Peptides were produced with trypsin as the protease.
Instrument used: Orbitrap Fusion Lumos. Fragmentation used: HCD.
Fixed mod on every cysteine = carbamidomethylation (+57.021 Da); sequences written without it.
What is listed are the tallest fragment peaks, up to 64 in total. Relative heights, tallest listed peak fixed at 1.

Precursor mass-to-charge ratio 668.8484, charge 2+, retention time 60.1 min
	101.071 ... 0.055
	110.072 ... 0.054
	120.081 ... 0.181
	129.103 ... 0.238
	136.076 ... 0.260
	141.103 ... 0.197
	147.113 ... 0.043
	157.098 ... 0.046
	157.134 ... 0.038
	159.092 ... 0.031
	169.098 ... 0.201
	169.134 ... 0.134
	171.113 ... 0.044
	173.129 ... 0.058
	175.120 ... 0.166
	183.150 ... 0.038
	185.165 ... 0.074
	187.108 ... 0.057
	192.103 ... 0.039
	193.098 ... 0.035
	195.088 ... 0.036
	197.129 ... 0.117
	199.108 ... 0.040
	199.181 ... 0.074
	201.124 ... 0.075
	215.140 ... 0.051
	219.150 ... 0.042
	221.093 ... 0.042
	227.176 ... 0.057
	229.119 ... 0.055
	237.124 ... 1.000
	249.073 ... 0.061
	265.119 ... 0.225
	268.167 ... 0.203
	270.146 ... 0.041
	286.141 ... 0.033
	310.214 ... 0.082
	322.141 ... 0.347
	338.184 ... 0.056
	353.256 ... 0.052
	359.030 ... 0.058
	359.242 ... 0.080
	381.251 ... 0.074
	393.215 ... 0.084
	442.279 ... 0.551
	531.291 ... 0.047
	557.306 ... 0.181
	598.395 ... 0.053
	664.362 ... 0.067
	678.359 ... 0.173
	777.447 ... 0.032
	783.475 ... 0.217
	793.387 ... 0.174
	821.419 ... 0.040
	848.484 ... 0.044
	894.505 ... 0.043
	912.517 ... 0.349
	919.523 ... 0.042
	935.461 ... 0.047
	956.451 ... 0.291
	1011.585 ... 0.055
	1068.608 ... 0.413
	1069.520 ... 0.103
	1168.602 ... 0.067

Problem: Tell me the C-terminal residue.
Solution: Arginine (R)

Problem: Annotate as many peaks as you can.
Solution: y1 +R at 175.120, y3 +AI at 359.242, y5 +GD at 531.291, y6 +F at 678.359, y7 +D at 793.387, y8 +Y at 956.451, y10 +VL at 1168.602, b2 +AP at 169.098, b3 +V at 268.167, b4 +L at 381.251, a2 at 141.103, a4 at 353.256, internal PVL at 310.214, imm. F at 120.081, imm. Y at 136.076

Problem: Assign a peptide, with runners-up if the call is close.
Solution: APVLYDFGDAIR [firm, 99%]

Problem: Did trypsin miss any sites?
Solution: Missed cleavages: none.

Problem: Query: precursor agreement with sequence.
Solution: Expected m/z 668.8484; deviation 0.0 ppm.

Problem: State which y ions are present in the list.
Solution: y1, y3, y5, y6, y7, y8 and y10.